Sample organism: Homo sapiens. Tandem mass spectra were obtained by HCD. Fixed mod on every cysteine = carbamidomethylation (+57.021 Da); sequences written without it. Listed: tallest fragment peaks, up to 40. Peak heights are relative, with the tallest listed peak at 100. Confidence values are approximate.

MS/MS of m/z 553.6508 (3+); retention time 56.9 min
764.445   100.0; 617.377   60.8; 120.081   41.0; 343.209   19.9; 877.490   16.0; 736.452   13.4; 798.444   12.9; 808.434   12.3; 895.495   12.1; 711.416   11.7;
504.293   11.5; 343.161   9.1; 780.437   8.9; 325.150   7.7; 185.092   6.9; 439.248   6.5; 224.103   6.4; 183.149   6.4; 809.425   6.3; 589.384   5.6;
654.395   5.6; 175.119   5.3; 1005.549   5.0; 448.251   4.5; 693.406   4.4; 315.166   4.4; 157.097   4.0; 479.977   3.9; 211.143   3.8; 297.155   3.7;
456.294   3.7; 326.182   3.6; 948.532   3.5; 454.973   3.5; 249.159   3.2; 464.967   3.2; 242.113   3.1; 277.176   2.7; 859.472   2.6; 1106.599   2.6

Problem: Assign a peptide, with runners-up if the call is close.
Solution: RFTVLFPSGTPLPAR 0.99

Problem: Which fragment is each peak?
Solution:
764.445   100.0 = b6+; 617.377   60.8 = b5+; 120.081   41.0 = imm. F; 343.209   19.9 = y3+; 877.490   16.0 = y9-H2O+; 736.452   13.4 = a6+; 798.444   12.9 = y8+; 808.434   12.3 = ?; 895.495   12.1 = y9+; 711.416   11.7 = y7+;
504.293   11.5 = b4+; 343.161   9.1 = internal PSGT; 780.437   8.9 = y8-H2O+; 325.150   7.7 = ?; 185.092   6.9 = internal PS; 439.248   6.5 = y9-H2O++; 224.103   6.4 = internal PSG-H2O; 183.149   6.4 = internal PL-CO; 809.425   6.3 = ?; 589.384   5.6 = a5+;
654.395   5.6 = y6+; 175.119   5.3 = y1+; 1005.549   5.0 = b9+; 448.251   4.5 = y9++; 693.406   4.4 = y7-H2O+; 315.166   4.4 = ?; 157.097   4.0 = internal PS-CO; 479.977   3.9 = ?; 211.143   3.8 = internal PL; 297.155   3.7 = ?;
456.294   3.7 = y4+; 326.182   3.6 = y3-NH3+; 948.532   3.5 = b8+; 454.973   3.5 = ?; 249.159   3.2 = ?; 464.967   3.2 = ?; 242.113   3.1 = internal PSG; 277.176   2.7 = y5++; 859.472   2.6 = ?; 1106.599   2.6 = b10+

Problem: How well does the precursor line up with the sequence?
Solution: Since the calculated m/z is 553.6507, the error works out to +0.1 ppm.

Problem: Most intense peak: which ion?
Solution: Ion: b6+. m/z: 764.445. Corresponds to the first 6 residues (RFTVLF), charge 1+.

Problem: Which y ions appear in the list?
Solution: y1, y3, y4, y5, y6, y7, y8 and y9.